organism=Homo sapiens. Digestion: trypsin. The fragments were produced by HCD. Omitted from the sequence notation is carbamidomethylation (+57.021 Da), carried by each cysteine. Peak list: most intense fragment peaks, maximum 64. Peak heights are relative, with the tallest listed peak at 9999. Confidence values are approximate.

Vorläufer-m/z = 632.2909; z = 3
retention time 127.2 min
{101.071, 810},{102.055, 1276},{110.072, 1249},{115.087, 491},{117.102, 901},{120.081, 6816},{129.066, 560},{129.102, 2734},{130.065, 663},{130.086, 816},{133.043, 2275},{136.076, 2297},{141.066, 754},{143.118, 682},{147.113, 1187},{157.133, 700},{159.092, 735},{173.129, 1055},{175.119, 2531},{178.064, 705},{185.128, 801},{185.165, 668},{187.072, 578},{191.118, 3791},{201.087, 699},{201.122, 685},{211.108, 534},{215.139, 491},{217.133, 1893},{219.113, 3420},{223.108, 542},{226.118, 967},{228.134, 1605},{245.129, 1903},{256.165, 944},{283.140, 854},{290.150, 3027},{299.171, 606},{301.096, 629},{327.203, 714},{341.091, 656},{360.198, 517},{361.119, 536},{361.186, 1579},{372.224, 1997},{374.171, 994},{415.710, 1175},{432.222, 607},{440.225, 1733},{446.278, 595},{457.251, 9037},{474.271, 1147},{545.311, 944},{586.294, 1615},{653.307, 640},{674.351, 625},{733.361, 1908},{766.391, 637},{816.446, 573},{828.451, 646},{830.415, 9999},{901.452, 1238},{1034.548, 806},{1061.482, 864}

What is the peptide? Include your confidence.
AFAALAECCAPFEPGQR - 99%

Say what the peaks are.
mz,ion
175.119,y1+
360.198,y3+
457.251,y4+
586.294,y5+
733.361,y6+
830.415,y7+
415.710,y7++
901.452,y8+
1061.482,y9+
219.113,b2+
290.150,b3+
361.186,b4+
474.271,b5+
545.311,b6+
674.351,b7+
440.225,y4-NH3+
191.118,a2+
446.278,a5+
157.133,int AL-CO
185.128,int AL
201.087,int AE
217.133,int PF-CO
245.129,int PF
256.165,int AAL
283.140,int PGQ
327.203,int AALA
361.119,int AEC
374.171,int PFE
101.071,imm. Q
102.055,imm. E
120.081,imm. F
133.043,imm. C(cam)

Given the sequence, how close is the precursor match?
Error +0.4 ppm vs. calculated m/z 632.2907.

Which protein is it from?
GEM-interacting protein (GMIP, Q9P107), residues 328 to 344.

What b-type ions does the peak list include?
b2, b3, b4, b5, b6 and b7.